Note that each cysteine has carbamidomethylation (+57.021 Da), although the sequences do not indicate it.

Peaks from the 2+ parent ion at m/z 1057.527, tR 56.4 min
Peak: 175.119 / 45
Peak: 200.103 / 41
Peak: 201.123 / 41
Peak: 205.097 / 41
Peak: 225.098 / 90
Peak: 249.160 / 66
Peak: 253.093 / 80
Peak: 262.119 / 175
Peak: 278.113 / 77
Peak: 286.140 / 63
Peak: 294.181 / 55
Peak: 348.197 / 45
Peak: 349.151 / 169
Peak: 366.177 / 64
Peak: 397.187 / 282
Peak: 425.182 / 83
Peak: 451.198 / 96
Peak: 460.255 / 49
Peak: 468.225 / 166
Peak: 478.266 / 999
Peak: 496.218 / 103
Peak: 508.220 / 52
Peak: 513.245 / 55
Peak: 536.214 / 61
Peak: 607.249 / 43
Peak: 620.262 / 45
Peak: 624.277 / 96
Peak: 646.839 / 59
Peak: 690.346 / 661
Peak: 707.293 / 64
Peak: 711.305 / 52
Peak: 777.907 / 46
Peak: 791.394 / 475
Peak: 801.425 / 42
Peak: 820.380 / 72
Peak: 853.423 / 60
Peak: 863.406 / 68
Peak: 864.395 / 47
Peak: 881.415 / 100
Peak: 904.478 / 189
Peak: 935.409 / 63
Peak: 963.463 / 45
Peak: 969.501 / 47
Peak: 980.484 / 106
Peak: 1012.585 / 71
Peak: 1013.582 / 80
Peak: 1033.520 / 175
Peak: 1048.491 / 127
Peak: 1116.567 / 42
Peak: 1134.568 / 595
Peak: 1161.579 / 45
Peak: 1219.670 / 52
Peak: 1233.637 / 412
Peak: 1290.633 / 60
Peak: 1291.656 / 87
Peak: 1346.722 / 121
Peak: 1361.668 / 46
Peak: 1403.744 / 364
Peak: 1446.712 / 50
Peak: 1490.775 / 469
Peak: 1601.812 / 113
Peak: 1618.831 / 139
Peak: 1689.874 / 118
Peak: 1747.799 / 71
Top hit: FGGYAQSGLVTEITPDPSFK
Probability correct: 0.99
Modified residues: none; Theoretical neutral mass: 2113.0368 Da; Matched intensity: 79%; Cleavages seen: 15 of 19; Observed mass: 2113.039 Da; Residues the ladder does not order: F1-G2, P15-D16, P17-S18, F19-K20
Fragment matches: y2+ (294.181), y4+ (478.266), y6+ (690.346), y7+ (791.394), y8+ (904.478), y9+ (1033.520), y10+ (1134.568), y11+ (1233.637), y12+ (1346.722), y13+ (1403.744), y14+ (1490.775), y15+ (1618.831), y16+ (1689.874), b2+ (205.097), b3+ (262.119), b4+ (425.182), b5+ (496.218), b6+ (624.277), b7+ (711.305), b9+ (881.415), b10+ (980.484), y4-H2O+ (460.255), y10-H2O+ (1116.567), y15-NH3+ (1601.812), b6-NH3+ (607.249), b9-H2O+ (863.406), b9-NH3+ (864.395), b10-NH3+ (963.463), a4+ (397.187), a5+ (468.225), a9+ (853.423), int. AQ (200.103), int. VT (201.123), int. GGY (278.113), int. GGYA (349.151)

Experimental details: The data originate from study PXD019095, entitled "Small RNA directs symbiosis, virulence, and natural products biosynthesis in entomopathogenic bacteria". In terms of species, the sample is from Photorhabdus laumondii. Proteolysis was carried out with trypsin. Tandem mass spectra were obtained on Q Exactive.